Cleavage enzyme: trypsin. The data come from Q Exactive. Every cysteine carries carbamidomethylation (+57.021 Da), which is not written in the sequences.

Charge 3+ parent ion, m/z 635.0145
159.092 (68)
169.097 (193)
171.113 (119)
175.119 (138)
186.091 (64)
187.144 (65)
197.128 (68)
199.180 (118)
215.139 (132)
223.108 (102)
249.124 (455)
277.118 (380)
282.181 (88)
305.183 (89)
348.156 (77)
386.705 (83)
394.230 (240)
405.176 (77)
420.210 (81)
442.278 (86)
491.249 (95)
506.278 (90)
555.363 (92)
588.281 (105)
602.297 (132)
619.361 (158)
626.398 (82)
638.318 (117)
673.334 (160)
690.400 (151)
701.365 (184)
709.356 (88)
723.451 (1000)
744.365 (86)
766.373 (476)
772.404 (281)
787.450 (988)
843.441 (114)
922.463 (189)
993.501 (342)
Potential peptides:
#1 VAVCSALAASSVPALLM(ox)AR | 99%
Chemical formula: C81H143N23O25S2; Calculated mass: 1902.0067 Da; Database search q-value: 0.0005; Measured neutral mass: 1902.022 Da
Matched peaks: 171.113 = b2, 175.119 = y1, 282.181 = internal PAL, 394.230 = y7++, 442.278 = y4-CH4SO, 506.278 = y4, 555.363 = y5-CH4SO, 588.281 = b6, 619.361 = y5, 626.398 = y6-CH4SO, 690.400 = y6, 701.365 = b7, 723.451 = y7-CH4SO, 772.404 = b8, 787.450 = y7, 843.441 = b9